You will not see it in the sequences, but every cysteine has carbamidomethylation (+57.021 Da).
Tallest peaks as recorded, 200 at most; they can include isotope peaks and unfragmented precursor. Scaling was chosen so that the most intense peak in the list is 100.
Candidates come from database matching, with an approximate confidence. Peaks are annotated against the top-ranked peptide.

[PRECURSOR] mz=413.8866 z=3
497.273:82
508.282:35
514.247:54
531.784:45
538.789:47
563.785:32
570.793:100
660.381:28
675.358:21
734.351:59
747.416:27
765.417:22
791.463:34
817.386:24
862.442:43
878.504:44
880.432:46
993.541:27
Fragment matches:
mz,ion
791.463,y6
878.504,y7 +S
993.541,y8 +D
497.273,y8^2+
570.793,y9^2+ +M[+15.9949]
538.789,y9-CH4SO^2+
Peptide matches:
  VM[+15.9949]DSFRVEKI	90%
PTMs: oxidation on M2 | Elemental formula: C54H90N14O17S | Calculated monoisotopic mass: 1238.6329 Da | Precursor mass error: +4.1 ppm | Intensity explained: 43% | Backbone bonds with an ion: 4 of 9 | Source protein: PsbP domain-containing protein 1, chloroplastic (PPD1, O23403) | Position in protein: 278-287 | Measured neutral mass: 1238.638 Da

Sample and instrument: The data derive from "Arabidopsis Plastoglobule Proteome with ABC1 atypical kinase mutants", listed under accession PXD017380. The sample was prepared from Arabidopsis thaliana. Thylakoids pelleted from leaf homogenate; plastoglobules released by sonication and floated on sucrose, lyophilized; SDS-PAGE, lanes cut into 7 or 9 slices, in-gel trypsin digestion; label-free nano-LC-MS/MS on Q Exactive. The sample: strain: Col-0; time: 2.5 weeks growth; medium: soil, 16 hour photoperiod. Proteins were subjected to digestion with trypsin. The peptides were measured on Q Exactive.